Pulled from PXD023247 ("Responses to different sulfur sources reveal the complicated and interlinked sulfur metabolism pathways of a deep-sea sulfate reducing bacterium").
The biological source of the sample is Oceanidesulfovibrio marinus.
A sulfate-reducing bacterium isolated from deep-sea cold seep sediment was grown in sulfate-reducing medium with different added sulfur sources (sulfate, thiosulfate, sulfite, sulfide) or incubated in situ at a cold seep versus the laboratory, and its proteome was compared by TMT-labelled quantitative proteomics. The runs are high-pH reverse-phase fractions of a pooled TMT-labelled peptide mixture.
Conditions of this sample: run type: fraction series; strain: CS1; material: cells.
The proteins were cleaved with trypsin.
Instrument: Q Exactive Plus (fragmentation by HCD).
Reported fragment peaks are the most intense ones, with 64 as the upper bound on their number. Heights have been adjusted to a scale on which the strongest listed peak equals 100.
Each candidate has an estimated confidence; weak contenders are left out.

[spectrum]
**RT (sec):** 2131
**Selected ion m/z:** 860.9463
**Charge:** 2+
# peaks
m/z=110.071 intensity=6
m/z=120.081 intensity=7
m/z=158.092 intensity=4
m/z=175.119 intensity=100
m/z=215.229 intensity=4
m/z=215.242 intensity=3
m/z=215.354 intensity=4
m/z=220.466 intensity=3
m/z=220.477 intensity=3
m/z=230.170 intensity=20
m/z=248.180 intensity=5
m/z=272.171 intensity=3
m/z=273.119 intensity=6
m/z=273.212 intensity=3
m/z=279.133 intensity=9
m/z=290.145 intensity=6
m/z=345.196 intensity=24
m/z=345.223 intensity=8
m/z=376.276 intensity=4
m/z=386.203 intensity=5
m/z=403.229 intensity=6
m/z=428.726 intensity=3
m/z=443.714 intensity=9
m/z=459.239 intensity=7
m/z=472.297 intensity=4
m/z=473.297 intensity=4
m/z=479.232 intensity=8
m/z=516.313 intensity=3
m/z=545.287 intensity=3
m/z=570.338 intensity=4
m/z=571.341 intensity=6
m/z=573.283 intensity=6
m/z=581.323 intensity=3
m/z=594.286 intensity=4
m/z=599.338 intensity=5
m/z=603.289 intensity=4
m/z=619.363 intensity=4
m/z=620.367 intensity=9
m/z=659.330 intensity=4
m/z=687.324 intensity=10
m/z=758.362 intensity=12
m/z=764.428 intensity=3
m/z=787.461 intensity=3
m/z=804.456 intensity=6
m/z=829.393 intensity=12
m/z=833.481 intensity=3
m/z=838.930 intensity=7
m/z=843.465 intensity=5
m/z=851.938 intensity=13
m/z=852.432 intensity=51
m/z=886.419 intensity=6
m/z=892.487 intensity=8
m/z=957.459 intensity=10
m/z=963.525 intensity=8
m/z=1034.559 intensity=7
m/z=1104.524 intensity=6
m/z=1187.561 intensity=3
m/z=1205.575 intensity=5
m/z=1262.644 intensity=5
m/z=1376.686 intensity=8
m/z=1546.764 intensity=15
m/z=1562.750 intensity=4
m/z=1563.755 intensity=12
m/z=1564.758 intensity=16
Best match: [+229.1629]-DNNNAAGAFTIIDR
Estimated probability: 99%
Modifications: a TMT 6/10/11-plex tag on the N-terminus
Molecular formula: C70[13C]4H118N21[15N]O25
Intensity explained: 68%
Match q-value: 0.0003
Species: Oceanidesulfovibrio marinus
Fragment annotation:
  120.08 Imm-F
  158.09 y1-NH3
  175.12 y1
  230.17 cleaved tag
  273.12 y2-NH3
  290.15 y2
  345.20 b1
  386.20 y3-NH3
  403.23 y3
  459.24 b2
  516.31 y4
  545.29 a3
  573.28 b3
  659.33 a4
  687.32 b4
  758.36 b5
  764.43 y6
  829.39 b6
  851.94 p-H2O++
  852.43 p-NH3++
  886.42 b7
  892.49 y8
  957.46 b8
  963.53 y9
  1034.56 y10
  1104.52 b9
  1187.56 b10-H2O
  1205.58 b10
  1262.64 y12
  1376.69 y13
  1546.76 b13